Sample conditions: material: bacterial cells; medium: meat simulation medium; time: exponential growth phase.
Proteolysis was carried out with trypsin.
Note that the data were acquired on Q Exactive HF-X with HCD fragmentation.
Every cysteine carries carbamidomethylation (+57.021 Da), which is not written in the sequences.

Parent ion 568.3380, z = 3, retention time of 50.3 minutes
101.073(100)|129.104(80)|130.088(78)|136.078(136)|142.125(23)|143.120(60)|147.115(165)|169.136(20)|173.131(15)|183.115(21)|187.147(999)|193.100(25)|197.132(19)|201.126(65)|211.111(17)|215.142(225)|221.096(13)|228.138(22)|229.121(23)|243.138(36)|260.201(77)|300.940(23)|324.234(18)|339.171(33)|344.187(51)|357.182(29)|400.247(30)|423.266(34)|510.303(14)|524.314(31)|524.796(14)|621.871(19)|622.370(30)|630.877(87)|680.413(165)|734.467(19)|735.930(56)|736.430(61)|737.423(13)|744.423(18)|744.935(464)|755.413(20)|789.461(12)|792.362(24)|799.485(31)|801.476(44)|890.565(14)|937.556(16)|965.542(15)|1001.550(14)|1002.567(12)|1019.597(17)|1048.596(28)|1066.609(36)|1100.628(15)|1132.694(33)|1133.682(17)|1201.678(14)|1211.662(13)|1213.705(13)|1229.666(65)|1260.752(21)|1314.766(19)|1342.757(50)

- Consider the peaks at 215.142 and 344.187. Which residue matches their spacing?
  The spacing of 129.045 matches glutamate (E), whose residue mass is 129.043.

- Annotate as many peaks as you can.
  101.073,imm(Q)
129.104,y1-H2O
130.088,y1-NH3
136.078,imm(Y)
147.115,y1
187.147,a2
197.132,b2-H2O
201.126,int. EV-CO
211.111,int. EV-H2O
215.142,b2
228.138,int. VQ
229.121,int. EV
243.138,int. LE
260.201,y2
339.171,int. EVQ-H2O
344.187,b3
357.182,int. EVQ
423.266,y3
510.303,y8++
524.314,y4
524.796,b9-H2O++
621.871,y10-H2O++
622.370,y10-NH3++
630.877,y10++
680.413,y11++
735.930,y12-H2O++
736.430,y12-NH3++
744.935,y12++
801.476,y13++
890.565,y7
1002.567,y8-NH3
1019.597,y8
1048.596,b9-H2O
1066.609,b9
1132.694,y9
1260.752,y10

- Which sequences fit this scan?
  1. TLEVQLERPITYIK: confident, 99%